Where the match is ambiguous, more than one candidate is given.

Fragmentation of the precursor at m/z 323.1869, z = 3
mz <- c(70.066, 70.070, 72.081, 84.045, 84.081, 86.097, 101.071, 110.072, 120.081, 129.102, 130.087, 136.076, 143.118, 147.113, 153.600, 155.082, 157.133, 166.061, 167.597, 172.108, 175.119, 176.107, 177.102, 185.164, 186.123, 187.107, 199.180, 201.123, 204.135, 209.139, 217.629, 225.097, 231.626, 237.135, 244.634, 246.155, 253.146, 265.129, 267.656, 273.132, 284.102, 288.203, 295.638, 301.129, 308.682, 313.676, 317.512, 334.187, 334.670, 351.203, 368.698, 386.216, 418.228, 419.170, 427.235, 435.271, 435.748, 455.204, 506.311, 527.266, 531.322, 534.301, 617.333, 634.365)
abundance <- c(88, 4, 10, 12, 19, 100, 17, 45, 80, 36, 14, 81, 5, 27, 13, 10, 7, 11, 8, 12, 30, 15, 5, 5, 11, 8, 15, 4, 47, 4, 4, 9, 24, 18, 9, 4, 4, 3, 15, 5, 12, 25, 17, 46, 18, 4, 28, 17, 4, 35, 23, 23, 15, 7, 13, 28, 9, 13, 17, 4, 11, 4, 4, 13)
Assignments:
m/z 70.066: immonium P
m/z 72.081: immonium V
m/z 84.045: immonium Q-NH3
m/z 86.097: immonium L/I
m/z 101.071: immonium Q
m/z 110.072: immonium H
m/z 120.081: immonium F
m/z 167.597: b_3²⁺
m/z 175.119: y_1
m/z 209.139: int VH-CO
m/z 231.626: b_4²⁺
m/z 237.135: int VH
m/z 288.203: y_2
m/z 317.512: prec-NH3³⁺
m/z 334.187: b_3
m/z 386.216: y_6²⁺
m/z 427.235: y_7-NH3²⁺
m/z 435.271: y_3
m/z 435.748: y_7²⁺
m/z 506.311: y_4
m/z 634.365: y_5
Plausible peptides:
1. PVHQAFLR, 99%
Elemental formula: C45H70N14O10 | Theoretical neutral mass: 966.5399 Da | Precursor error: -1.1 ppm | Share of listed intensity explained: 50% | Cleavages seen: 7 of 7 | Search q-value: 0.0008 | Source protein: Dolichyl-diphosphooligosaccharide--protein glycosyltransferase subunit 2 (PSYICH_LOCUS5376, A0A9P0CQR2) | Protein positions: 417-424 | Species: Psylliodes chrysocephalus | Precursor neutral mass: 966.539 Da

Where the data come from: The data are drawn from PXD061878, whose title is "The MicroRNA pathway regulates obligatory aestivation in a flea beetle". The sample was taken from Psylliodes chrysocephalus. Whole bodies of four females pooled, urea/thiourea extraction, chloroform/methanol precipitation, trypsin digestion in RapiGest, C18 StageTip cleanup; nano-LC reversed phase on Q Exactive HF, data-dependent top-10 HCD, label-free quantification in MaxQuant. Recorded for this sample: material: whole body, adult females (pool of 4). Digestion of the proteins employed trypsin. The spectra were recorded with HCD fragmentation.